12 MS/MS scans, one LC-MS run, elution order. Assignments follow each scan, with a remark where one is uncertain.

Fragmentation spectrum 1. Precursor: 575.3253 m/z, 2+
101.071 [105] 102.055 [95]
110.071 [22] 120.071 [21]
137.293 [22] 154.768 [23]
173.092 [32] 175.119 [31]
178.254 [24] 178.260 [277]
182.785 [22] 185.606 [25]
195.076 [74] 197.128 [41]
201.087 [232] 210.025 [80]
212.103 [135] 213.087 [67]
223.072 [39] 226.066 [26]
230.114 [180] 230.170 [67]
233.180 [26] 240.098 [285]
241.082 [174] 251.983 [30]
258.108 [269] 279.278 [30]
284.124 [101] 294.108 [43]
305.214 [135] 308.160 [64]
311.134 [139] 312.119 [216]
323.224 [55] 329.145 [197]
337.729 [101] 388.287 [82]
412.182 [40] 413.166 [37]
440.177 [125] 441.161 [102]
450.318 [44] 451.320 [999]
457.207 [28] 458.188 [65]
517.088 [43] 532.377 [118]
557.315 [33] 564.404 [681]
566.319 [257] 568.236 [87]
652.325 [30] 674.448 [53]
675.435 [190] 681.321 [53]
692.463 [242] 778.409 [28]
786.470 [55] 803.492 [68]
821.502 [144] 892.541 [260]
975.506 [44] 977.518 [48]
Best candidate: QEAEQLK(tmtpro)
Est. probability: 99%
Not ruled out: none found
Monoisotopic mass: 1148.6362 Da; Error: -0.1 ppm
Marked peaks: 451.32 [y1 +K(tmtpro)], 564.40 [y2 +L], 692.46 [y3 +Q], 821.50 [y4 +E], 892.54 [y5 +A], 258.11 [b2 +QE], 329.15 [b3 +A], 458.19 [b4 +E], 674.45 [y3-H2O], 675.44 [y3-NH3], 803.49 [y4-H2O], 240.10 [b2-H2O], 241.08 [b2-NH3], 311.13 [b3-H2O], 312.12 [b3-NH3], 440.18 [b4-H2O], 441.16 [b4-NH3], 568.24 [b5-H2O], 681.32 [b6-H2O], 101.07 [a1], 230.11 [a2], 566.32 [precursor-H2O^2], 173.09 [internal EA-CO], 201.09 [internal EA], 102.06 [imm E], 305.21 [tag ion]

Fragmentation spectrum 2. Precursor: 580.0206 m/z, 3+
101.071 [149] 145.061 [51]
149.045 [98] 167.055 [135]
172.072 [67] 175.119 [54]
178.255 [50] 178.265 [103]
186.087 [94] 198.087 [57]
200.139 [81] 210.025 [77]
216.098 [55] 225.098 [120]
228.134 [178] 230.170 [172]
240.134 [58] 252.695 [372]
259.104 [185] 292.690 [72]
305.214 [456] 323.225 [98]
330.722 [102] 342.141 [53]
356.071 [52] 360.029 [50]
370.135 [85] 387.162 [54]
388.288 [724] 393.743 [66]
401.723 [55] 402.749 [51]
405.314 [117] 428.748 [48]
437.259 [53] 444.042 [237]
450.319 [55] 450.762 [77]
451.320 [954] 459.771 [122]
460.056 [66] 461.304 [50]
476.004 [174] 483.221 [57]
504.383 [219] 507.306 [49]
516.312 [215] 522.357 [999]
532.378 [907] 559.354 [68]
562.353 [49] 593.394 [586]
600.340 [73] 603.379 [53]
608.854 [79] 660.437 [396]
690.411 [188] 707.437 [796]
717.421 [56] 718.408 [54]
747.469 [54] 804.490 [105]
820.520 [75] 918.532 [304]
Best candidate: K(tmtpro)VQSGNINAAK(tmtpro)
Est. probability: 95%
Not ruled out: none found
Monoisotopic mass: 1737.0394 Da; Error: +0.3 ppm
Marked peaks: 451.32 [y1 +K(tmtpro)], 522.36 [y2 +A], 593.39 [y3 +A], 707.44 [y4 +N], 820.52 [y5 +I], 532.38 [b2 +K(tmtpro)V], 660.44 [b3 +Q], 330.72 [b3^2], 747.47 [b4 +S], 804.49 [b5 +G], 402.75 [b5^2], 918.53 [b6 +N], 459.77 [b6^2], 516.31 [b7^2 +I], 608.85 [b9^2 +NA], 690.41 [y4-NH3], 393.74 [b5-H2O^2], 450.76 [b6-H2O^2], 507.31 [b7-H2O^2], 600.34 [b9-NH3^2], 405.31 [a1], 504.38 [a2], 145.06 [internal SG], 172.07 [internal GN], 186.09 [internal NA], 198.09 [internal QS-H2O], 200.14 [internal VQ-CO], 216.10 [internal QS], 228.13 [internal VQ], 259.10 [internal SGN], 387.16 [internal QSGN], 101.07 [imm Q], 305.21 [tag ion]

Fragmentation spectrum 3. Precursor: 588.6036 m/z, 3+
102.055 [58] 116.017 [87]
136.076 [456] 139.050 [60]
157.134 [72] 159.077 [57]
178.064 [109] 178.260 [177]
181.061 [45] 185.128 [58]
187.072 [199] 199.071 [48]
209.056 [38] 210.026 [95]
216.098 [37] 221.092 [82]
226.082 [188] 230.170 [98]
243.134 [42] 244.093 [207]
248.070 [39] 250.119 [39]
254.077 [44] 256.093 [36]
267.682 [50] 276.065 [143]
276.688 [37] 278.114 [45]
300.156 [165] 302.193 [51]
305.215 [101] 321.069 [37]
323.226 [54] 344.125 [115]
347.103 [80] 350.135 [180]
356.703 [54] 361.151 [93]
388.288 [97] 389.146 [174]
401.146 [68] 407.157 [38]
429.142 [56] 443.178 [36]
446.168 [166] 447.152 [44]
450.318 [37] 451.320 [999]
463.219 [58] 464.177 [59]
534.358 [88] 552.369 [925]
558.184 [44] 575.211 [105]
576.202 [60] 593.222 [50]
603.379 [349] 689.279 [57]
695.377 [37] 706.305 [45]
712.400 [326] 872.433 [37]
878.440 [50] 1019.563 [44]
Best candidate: ENYGELADC(cam)C(cam)TK(tmtpro)
Est. probability: 99%
Not ruled out: none found
Monoisotopic mass: 1762.7827 Da; Error: +3.6 ppm; Protein match: Albumin (Alb, P07724); Taxon: Mus musculus
Marked peaks: 451.32 [y1 +K(tmtpro)], 552.37 [y2 +T], 276.69 [y2^2], 712.40 [y3 +C(cam)], 356.70 [y3^2], 872.43 [y4 +C(cam)], 244.09 [b2 +EN], 407.16 [b3 +Y], 464.18 [b4 +G], 593.22 [b5 +E], 706.31 [b6 +L], 534.36 [y2-H2O], 267.68 [y2-H2O^2], 695.38 [y3-NH3], 226.08 [b2-H2O], 389.15 [b3-H2O], 446.17 [b4-H2O], 447.15 [b4-NH3], 575.21 [b5-H2O], 689.28 [b6-NH3], 102.06 [a1], 216.10 [a2], 157.13 [internal LA-CO], 159.08 [internal GE-CO], 185.13 [internal LA], 187.07 [internal GE], 221.09 [internal YG], 243.13 [internal EL], 248.07 [internal DC(cam)-CO], 250.12 [internal NY-CO], 276.07 [internal DC(cam)], 278.11 [internal NY], 300.16 [internal GEL], 321.07 [internal C(cam)C(cam)], 347.10 [internal ADC(cam)], 350.14 [internal YGE], 463.22 [internal YGEL], 136.08 [imm Y], 305.22 [tag ion]

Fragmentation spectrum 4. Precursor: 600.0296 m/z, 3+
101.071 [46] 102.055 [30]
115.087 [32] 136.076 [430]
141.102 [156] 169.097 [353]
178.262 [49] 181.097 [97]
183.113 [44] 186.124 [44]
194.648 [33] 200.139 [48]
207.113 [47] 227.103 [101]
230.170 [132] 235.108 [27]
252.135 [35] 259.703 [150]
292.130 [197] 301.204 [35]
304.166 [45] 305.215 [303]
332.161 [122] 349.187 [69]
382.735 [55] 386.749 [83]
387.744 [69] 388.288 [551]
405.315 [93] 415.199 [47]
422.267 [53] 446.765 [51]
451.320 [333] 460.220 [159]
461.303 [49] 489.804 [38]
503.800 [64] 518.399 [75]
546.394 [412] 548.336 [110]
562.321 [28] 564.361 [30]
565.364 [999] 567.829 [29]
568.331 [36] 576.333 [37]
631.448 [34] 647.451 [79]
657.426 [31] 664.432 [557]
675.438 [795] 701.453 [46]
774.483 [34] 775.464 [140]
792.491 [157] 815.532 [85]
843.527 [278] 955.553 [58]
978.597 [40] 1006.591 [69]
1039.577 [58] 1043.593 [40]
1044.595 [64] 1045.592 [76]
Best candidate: K(tmtpro)LEPAYQVNK(tmtpro)
Est. probability: 98%
Not ruled out: none found
Monoisotopic mass: 1797.0646 Da; Error: +1.3 ppm; Protein match: Myosin-binding protein C, cardiac-type (Mybpc3, O70468); Taxon: Mus musculus
Marked peaks: 451.32 [y1 +K(tmtpro)], 565.36 [y2 +N], 664.43 [y3 +V], 792.49 [y4 +Q], 955.55 [y5 +Y], 562.32 [y7^2 +PA], 546.39 [b2 +K(tmtpro)L], 675.44 [b3 +E], 386.75 [b4^2 +P], 843.53 [b5 +A], 422.27 [b5^2], 1006.59 [b6 +Y], 503.80 [b6^2], 567.83 [b7^2 +Q], 548.34 [y2-NH3], 774.48 [y4-H2O], 775.46 [y4-NH3], 657.43 [b3-H2O], 405.32 [a1], 518.40 [a2], 815.53 [a5], 978.60 [a6], 141.10 [internal PA-CO], 169.10 [internal PA], 207.11 [internal AY-CO], 227.10 [internal EP], 235.11 [internal AY], 292.13 [internal YQ], 332.16 [internal PAY], 460.22 [internal PAYQ], 101.07 [imm Q], 102.06 [imm E], 136.08 [imm Y], 305.22 [tag ion], 568.33 [b7^2+i]

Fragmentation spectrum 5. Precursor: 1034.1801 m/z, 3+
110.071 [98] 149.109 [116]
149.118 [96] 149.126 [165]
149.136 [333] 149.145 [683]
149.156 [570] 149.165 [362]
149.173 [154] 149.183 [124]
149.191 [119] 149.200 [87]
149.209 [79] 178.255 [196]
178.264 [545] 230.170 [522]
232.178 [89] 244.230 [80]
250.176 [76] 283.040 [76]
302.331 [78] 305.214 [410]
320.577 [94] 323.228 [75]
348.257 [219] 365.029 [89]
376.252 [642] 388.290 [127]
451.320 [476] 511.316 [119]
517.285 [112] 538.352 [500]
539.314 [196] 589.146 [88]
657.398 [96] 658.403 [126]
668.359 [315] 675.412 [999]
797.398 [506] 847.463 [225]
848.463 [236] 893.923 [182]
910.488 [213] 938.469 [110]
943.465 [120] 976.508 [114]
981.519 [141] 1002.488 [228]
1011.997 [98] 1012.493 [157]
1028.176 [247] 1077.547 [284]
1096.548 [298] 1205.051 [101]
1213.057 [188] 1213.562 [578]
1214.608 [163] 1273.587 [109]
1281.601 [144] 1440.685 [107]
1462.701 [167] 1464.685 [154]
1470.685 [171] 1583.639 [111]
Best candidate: (tmtpro)-AYEEIADEERFEVHTEGDHSK(tmtpro) with an M+1 precursor
Est. probability: 99%
Not ruled out: none found
Monoisotopic mass: 3098.5078 Da; Protein match: Myomesin 2 (Myom2, Q14BI5); Taxon: Mus musculus
Marked peaks: 451.32 [y1 +K(tmtpro)], 538.35 [y2 +S], 675.41 [y3 +H], 847.46 [y5 +GD], 976.51 [y6 +E], 1077.55 [y7 +T], 1214.61 [y8 +H], 1002.49 [y14^2], 376.25 [b1 +(tmtpro)-A], 539.31 [b2 +Y], 668.36 [b3 +E], 797.40 [b4 +E], 910.49 [b5 +I], 981.52 [b6 +A], 1096.55 [b7 +D], 893.92 [b12^2], 943.47 [b13^2 +V], 1012.00 [b14^2 +H], 1213.06 [b18^2], 1281.60 [b19^2 +H], 657.40 [y3-H2O], 348.26 [a1], 511.32 [a2], 1028.18 [precursor-NH3^3], 110.07 [imm H], 305.21 [tag ion], 658.40 [y3-H2O+i], 848.46 [y5+i], 1012.49 [b14^2+i], 1213.56 [b18^2+i]

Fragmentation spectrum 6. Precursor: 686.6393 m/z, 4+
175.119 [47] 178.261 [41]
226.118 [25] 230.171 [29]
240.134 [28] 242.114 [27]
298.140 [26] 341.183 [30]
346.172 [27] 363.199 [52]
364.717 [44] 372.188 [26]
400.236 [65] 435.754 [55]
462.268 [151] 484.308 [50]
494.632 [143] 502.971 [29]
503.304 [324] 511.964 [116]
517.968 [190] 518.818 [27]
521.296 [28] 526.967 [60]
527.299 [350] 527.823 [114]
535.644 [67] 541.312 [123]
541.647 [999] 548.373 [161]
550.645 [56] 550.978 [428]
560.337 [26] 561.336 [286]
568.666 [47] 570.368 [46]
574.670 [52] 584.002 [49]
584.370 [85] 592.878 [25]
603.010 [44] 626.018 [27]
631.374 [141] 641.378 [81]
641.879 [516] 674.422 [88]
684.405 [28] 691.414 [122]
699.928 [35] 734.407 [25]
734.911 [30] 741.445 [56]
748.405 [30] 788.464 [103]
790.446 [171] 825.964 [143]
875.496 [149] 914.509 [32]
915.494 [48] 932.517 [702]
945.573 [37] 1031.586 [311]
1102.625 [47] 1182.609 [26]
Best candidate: (tmtpro)-SPAAPAAASASLSPATAAPQTAPK(tmtpro) with an M+1 precursor
Est. probability: 60%
Not ruled out: none found
Marked peaks: 548.37 [y2 +PK(tmtpro)], 945.57 [y6], 560.34 [b3 +(tmtpro)-SPA], 631.37 [b4 +A], 561.34 [b3+i]

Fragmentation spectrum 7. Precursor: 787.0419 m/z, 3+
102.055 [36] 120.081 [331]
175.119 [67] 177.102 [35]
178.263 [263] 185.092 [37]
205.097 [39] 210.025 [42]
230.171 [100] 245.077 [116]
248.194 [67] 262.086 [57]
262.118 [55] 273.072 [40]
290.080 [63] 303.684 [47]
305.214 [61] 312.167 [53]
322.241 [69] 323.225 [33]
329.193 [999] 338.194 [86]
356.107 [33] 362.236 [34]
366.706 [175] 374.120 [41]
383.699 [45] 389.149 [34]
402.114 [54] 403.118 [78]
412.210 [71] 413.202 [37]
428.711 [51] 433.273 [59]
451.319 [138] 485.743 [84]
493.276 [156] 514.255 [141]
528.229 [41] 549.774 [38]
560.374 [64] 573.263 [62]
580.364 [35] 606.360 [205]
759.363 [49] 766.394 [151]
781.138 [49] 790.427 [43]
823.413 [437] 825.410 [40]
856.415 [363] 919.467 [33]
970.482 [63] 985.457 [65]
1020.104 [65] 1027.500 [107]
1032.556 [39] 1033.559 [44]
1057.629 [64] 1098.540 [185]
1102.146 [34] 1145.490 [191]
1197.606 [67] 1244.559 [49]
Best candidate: (tmtpro)-GMLC(cam)GFGAVC(cam)EP(ox)SVEDPGR with an M+1 precursor
Est. probability: 90%
Not ruled out: none found
Monoisotopic mass: 2357.0775 Da; Protein match: Agrin (Agrn, A2ASQ1); Taxon: Mus musculus
Marked peaks: 175.12 [y1 +R], 329.19 [y3 +PG], 573.26 [y5 +ED], 759.36 [y7 +SV], 362.24 [b1 +(tmtpro)-G], 493.28 [b2 +M], 606.36 [b3 +L], 766.39 [b4 +C(cam)], 823.41 [b5 +G], 970.48 [b6 +F], 1027.50 [b7 +G], 1098.54 [b8 +A], 1197.61 [b9 +V], 312.17 [y3-NH3], 177.10 [internal GF-CO], 205.10 [internal GF], 245.08 [internal ED], 262.09 [internal C(cam)E-CO], 262.12 [internal GFG], 290.08 [internal C(cam)E], 389.15 [internal VC(cam)E], 102.06 [imm E], 120.08 [imm F], 305.21 [tag ion]

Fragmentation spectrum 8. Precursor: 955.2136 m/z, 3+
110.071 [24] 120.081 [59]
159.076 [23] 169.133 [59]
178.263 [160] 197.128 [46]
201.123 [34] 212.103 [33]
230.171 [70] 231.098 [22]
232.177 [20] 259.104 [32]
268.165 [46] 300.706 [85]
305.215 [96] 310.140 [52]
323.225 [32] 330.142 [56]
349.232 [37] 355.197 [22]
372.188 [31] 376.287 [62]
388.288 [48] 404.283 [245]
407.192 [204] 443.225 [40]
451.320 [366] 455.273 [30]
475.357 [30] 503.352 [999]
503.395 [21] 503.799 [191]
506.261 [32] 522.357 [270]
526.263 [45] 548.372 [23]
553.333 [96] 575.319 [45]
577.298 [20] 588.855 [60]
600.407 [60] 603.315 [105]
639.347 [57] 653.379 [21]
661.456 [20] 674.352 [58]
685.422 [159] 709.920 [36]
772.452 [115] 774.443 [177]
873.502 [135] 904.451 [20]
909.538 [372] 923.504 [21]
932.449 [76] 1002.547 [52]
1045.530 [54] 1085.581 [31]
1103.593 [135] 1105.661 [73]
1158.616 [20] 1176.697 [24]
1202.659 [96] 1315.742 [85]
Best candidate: (tmtpro)-VVPPPDPVASGNIIVTETSYAK(tmtpro) with an M+1 precursor
Est. probability: 99%
Not ruled out: none found
Monoisotopic mass: 2861.6036 Da
Marked peaks: 451.32 [y1 +K(tmtpro)], 522.36 [y2 +A], 685.42 [y3 +Y], 772.45 [y4 +S], 873.50 [y5 +T], 1002.55 [y6 +E], 1103.59 [y7 +T], 1202.66 [y8 +V], 1315.74 [y9 +I], 404.28 [b1 +(tmtpro)-V], 503.35 [b2 +V], 600.41 [b3 +P], 909.54 [b6 +PPD], 1105.66 [b8 +PV], 1176.70 [b9 +A], 1085.58 [y7-H2O], 376.29 [a1], 475.36 [a2], 159.08 [internal AS], 169.13 [internal VP-CO], 197.13 [internal VP], 201.12 [internal VT], 231.10 [internal TE], 259.10 [internal SGN], 268.17 [internal PVA], 310.14 [internal PPD], 330.14 [internal ASGN], 355.20 [internal PVAS], 372.19 [internal SGNI], 407.19 [internal PPPD], 506.26 [internal PPDPV], 526.26 [internal PVASGN], 577.30 [internal PPDPVA], 603.32 [internal PPPDPV], 305.22 [tag ion]

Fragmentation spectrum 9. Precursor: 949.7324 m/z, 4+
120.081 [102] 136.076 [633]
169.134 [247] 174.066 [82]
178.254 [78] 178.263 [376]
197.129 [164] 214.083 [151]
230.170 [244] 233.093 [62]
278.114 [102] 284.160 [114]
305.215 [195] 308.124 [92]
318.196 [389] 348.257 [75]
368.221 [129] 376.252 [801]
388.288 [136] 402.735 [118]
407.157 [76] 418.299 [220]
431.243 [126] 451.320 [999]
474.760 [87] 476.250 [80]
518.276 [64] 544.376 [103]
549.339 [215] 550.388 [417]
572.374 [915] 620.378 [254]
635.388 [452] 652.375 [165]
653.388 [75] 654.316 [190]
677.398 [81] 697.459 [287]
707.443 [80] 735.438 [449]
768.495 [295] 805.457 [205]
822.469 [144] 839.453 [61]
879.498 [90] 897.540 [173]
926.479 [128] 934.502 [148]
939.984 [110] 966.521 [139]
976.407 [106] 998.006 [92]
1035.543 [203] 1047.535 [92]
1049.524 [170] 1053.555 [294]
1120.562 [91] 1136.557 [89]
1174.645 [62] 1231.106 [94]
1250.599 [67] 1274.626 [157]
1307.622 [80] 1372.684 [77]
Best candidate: (tmtpro)-APVYSGSSPVSGYFVDFK(tmtpro)EEDSGEW(ox)K(tmtpro)
Est. probability: 90%
Not ruled out: none found
Monoisotopic mass: 3794.9137 Da; Error: -3.5 ppm; Protein match: Myomesin 2 (Myom2, Q14BI5); Taxon: Mus musculus
Marked peaks: 451.32 [y1 +K(tmtpro)], 653.39 [y2 +W(ox)], 839.45 [y4 +GE], 939.98 [y10^2], 376.25 [b1 +(tmtpro)-A], 572.37 [b3 +PV], 735.44 [b4 +Y], 822.47 [b5 +S], 879.50 [b6 +G], 966.52 [b7 +S], 1053.56 [b8 +S], 635.39 [y2-H2O], 1035.54 [b8-H2O], 348.26 [a1], 544.38 [a3], 707.44 [a4], 169.13 [internal PV-CO], 197.13 [internal PV], 284.16 [internal SPV], 308.12 [internal YSG], 120.08 [imm F], 136.08 [imm Y], 305.22 [tag ion]

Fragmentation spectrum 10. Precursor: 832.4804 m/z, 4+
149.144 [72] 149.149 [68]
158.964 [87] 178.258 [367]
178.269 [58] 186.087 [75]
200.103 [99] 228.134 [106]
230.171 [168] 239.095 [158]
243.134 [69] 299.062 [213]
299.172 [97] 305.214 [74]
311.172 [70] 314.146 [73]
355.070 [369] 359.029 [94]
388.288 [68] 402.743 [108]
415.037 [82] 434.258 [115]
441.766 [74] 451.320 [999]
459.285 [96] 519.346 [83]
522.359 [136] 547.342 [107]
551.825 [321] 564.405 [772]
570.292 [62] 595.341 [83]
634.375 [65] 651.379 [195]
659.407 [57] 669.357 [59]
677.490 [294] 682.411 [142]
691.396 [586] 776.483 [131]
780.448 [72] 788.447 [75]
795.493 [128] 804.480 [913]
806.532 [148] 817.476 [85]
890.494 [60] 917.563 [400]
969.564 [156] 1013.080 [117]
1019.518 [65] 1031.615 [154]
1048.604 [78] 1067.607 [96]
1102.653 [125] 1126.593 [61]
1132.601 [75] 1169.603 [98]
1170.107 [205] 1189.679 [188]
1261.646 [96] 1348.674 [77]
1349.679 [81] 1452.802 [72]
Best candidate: (tmtpro)-EISGIINAQASPK(tmtpro)EEC(cam)ALEIIK(tmtpro) with an M+1 precursor
Est. probability: 99%
Not ruled out: none found
Monoisotopic mass: 3324.8785 Da; Protein match: 11-beta-hydroxysteroid dehydrogenase 1 (Hsd11b1, P50172); Taxon: Mus musculus
Marked peaks: 451.32 [y1 +K(tmtpro)], 564.41 [y2 +I], 677.49 [y3 +I], 806.53 [y4 +E], 969.56 [y11^2], 1013.08 [y12^2 +S], 1048.60 [y13^2 +A], 434.26 [b1 +(tmtpro)-E], 547.34 [b2 +I], 634.38 [b3 +S], 691.40 [b4 +G], 804.48 [b5 +I], 917.56 [b6 +I], 1031.62 [b7 +N], 1102.65 [b8 +A], 519.35 [a2], 776.48 [a5], 186.09 [internal NA], 200.10 [internal AQ], 228.13 [internal IN], 243.13 [internal LE], 299.17 [internal INA], 314.15 [internal NAQ], 659.41 [internal PK(tmtpro)E], 788.45 [internal PK(tmtpro)EE], 1019.52 [internal PK(tmtpro)EEC(cam)A], 305.21 [tag ion]

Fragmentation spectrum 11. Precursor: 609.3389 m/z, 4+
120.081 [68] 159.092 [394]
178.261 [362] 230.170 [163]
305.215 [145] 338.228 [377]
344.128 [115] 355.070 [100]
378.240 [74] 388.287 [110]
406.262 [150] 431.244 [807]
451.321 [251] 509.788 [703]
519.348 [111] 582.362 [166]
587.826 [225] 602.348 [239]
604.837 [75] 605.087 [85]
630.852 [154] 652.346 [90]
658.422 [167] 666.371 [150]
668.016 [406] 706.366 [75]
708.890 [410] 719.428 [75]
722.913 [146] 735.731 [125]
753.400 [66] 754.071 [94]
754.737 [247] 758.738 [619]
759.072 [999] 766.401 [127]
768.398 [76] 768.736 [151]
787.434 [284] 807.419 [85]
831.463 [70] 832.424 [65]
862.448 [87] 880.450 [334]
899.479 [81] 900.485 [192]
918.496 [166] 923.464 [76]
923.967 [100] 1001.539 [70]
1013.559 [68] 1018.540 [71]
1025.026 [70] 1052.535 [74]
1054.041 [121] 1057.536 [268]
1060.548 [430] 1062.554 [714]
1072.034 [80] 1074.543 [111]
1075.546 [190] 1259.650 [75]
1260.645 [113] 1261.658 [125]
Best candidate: none found

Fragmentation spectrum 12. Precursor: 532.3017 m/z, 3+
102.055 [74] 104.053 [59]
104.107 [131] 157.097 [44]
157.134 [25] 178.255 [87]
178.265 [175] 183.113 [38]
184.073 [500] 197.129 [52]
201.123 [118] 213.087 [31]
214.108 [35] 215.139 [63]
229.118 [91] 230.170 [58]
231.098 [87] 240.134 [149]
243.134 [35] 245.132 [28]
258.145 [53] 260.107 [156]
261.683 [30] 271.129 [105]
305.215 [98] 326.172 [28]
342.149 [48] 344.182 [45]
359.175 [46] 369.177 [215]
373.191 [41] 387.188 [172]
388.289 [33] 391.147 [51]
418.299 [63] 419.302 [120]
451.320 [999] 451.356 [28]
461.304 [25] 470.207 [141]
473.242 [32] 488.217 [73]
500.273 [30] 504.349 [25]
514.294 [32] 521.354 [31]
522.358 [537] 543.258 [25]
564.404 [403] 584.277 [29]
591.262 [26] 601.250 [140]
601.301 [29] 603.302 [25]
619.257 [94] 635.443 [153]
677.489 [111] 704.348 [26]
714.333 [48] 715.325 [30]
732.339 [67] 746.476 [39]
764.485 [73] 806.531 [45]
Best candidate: EVMQMLVELAK(tmtpro)
Est. probability: 99%
Not ruled out: none found
Monoisotopic mass: 1593.8795 Da; Error: +2.4 ppm
Marked peaks: 451.32 [y1 +K(tmtpro)], 522.36 [y2 +A], 261.68 [y2^2], 635.44 [y3 +L], 764.49 [y4 +E], 229.12 [b2 +EV], 488.22 [b4 +MQ], 619.26 [b5 +M], 732.34 [b6 +L], 504.35 [y2-H2O], 746.48 [y4-H2O], 342.15 [b3-H2O], 470.21 [b4-H2O], 601.25 [b5-H2O], 714.33 [b6-H2O], 102.06 [a1], 201.12 [a2], 591.26 [a5], 704.35 [a6], 215.14 [internal EL-CO], 243.13 [internal EL], 245.13 [internal ML], 260.11 [internal MQ], 359.18 [internal VMQ], 373.19 [internal QML], 391.15 [internal MQM], 473.24 [internal MLVE], 104.05 [imm M], 305.22 [tag ion]

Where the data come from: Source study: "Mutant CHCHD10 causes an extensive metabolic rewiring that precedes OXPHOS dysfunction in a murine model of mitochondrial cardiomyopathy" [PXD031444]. This one is from Mus musculus. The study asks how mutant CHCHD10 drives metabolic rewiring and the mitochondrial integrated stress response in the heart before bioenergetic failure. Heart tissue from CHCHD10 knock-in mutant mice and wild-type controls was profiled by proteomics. Conditions of this sample: material: heart. Protein cleavage by trypsin. Instrument used: Orbitrap Fusion Lumos. Fragmentation used: HCD.